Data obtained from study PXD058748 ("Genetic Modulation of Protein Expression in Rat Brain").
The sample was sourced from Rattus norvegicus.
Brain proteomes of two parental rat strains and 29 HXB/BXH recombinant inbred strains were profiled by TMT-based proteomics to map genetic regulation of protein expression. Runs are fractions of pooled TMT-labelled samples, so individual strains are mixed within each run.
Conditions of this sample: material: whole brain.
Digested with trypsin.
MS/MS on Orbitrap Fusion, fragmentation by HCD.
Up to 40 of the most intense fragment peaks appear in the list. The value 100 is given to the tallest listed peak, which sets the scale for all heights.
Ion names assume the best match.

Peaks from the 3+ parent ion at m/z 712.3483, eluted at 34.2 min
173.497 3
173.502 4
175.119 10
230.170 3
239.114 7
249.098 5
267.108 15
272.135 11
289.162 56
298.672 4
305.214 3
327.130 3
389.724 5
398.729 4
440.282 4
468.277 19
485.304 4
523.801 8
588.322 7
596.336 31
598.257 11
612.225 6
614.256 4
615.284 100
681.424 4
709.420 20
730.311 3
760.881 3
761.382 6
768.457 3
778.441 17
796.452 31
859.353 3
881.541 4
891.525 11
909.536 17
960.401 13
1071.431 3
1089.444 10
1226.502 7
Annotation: y1 175.119, y2 289.162, y5 615.284, y6 730.311, y7 859.353, y8 960.401, y9 1089.444, y10 1226.502, b1 468.277, b2 596.336, b3 709.420, b4 796.452, b5 909.536, b6(2+) 523.801, b7(2+) 588.322, b10(2+) 760.881, y2-17 272.135, y5-17 598.257, y9-18 1071.431, b4-18 778.441, b5-18 891.525, a1 440.282, a3 681.424, a4 768.457, a5 881.541, int HE-28 239.114, int HE-18 249.098, int HE 267.108, int DPN 327.130, cleaved tag 305.214
Leading candidate: [TMTpro]-YQLSIHETEDPNDNR, probability 99%
Modifications: a TMTpro tag on the N-terminus
Chemical formula: C84[13C]7H140N24[15N]2O33
Calculated mass: 2134.0252 Da
Mass error: -1.0 ppm
Matched intensity: 91%
Observed mass: 2134.023 Da
Residues whose order the peaks leave open: P11-D13